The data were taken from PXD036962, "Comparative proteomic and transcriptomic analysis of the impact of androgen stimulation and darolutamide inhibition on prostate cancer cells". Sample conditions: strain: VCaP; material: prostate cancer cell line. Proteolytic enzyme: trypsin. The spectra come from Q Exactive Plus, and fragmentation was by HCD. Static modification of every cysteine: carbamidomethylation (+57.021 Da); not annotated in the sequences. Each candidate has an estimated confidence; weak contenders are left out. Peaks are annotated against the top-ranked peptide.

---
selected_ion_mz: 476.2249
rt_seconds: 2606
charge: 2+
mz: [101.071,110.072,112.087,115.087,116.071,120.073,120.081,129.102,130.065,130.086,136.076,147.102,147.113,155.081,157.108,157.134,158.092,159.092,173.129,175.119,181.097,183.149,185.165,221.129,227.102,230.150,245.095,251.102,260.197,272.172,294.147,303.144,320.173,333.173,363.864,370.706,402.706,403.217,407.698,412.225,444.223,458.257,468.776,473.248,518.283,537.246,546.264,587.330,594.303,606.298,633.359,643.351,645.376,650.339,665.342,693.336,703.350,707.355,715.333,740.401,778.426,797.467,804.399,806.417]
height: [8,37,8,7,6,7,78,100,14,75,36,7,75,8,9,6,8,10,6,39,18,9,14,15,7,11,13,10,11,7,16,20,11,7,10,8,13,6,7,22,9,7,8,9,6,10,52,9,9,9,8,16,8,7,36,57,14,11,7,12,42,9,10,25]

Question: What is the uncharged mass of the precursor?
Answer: 950.435 Da, calculated as (m/z − 1.00728) × 2.

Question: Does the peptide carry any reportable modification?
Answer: Yes, this peptide has oxidation on M1 and oxidation on M7.

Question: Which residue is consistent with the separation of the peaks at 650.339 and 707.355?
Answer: The residue matching the gap of 57.016 is glycine (G), residue mass 57.021.

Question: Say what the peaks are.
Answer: 147.113 y1; 294.147 y2; 537.246 y4; 650.339 y5; 707.355 y6; 804.399 y7; 402.706 y7^2; 245.095 b2; 129.102 y1-H2O; 130.086 y1-NH3; 230.150 y2-CH4SO; 473.248 y4-CH4SO; 643.351 y6-CH4SO; 370.706 y7-CH4SO^2; 181.097 b2-CH4SO; 594.303 b6-CH4SO; 444.223 p-CH4SO^2; 159.092 W immonium

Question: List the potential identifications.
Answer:
* M[Oxidation]PGLGWM[Oxidation]K - very strong

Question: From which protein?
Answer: Protein prune homolog 2 (PRUNE2, Q8WUY3), residues 2972 to 2979.

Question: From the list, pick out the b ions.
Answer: b2.